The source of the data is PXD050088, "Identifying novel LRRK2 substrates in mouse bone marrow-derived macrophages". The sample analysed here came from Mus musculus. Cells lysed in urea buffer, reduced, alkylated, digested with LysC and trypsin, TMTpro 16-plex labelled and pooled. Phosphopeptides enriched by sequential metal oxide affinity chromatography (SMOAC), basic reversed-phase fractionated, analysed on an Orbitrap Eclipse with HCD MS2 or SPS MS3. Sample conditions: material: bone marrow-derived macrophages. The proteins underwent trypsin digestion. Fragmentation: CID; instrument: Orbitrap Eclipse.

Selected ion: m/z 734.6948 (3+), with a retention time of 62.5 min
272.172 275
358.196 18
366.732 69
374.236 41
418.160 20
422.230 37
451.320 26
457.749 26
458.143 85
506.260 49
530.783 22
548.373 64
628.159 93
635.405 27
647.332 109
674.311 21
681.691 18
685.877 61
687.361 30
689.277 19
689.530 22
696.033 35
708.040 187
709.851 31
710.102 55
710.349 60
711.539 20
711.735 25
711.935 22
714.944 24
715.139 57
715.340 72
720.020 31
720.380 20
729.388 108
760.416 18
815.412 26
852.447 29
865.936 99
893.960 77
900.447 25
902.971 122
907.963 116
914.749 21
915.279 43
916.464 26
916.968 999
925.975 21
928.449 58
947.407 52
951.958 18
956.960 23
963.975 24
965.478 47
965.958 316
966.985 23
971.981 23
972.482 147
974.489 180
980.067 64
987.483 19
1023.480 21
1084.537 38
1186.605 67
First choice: (+304.21)-S(+79.97)TGDITAAGVTEASREPR (prob. 90%)
Mods: a TMTpro tag on the N-terminus and phosphorylation on S1
Calculated mass: 2201.0650 Da
Explained intensity: 46%
Cleavages seen: 5 of 17
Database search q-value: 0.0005
From protein: Tight junction protein 2 (Tjp2, Q9Z0U1)
Organism: Mus musculus
Precursor neutral mass: 2201.063 Da
Stretches of unproven order: G3-D4, I5-E12, A13-E16, P17-R18
Fragment matches:
272.172 275 y2
358.196 18 y6^2
366.732 69 ?
374.236 41 ?
418.160 20 ?
422.230 37 ?
451.320 26 ?
457.749 26 ?
458.143 85 ?
506.260 49 ?
530.783 22 ?
548.373 64 ?
628.159 93 ?
635.405 27 ?
647.332 109 b4-H3PO4
674.311 21 ?
681.691 18 ?
685.877 61 ?
687.361 30 ?
689.277 19 ?
689.530 22 ?
696.033 35 ?
708.040 187 ?
709.851 31 ?
710.102 55 ?
710.349 60 ?
711.539 20 ?
711.735 25 ?
711.935 22 ?
714.944 24 ?
715.139 57 ?
715.340 72 ?
720.020 31 ?
720.380 20 y14-H2O^2
729.388 108 y14^2
760.416 18 b5-H3PO4
815.412 26 y16^2
852.447 29 b15-H3PO4^2
865.936 99 y17^2
893.960 77 ?
900.447 25 ?
902.971 122 ?
907.963 116 ?
914.749 21 ?
915.279 43 ?
916.464 26 ?
916.968 999 b16-H3PO4^2
925.975 21 ?
928.449 58 y8-NH3
947.407 52 ?
951.958 18 ?
956.960 23 b16-H2O^2
963.975 24 ?
965.478 47 ?
965.958 316 b16^2
966.985 23 ?
971.981 23 ?
972.482 147 ?
974.489 180 ?
980.067 64 ?
987.483 19 ?
1023.480 21 ?
1084.537 38 y10-NH3
1186.605 67 ?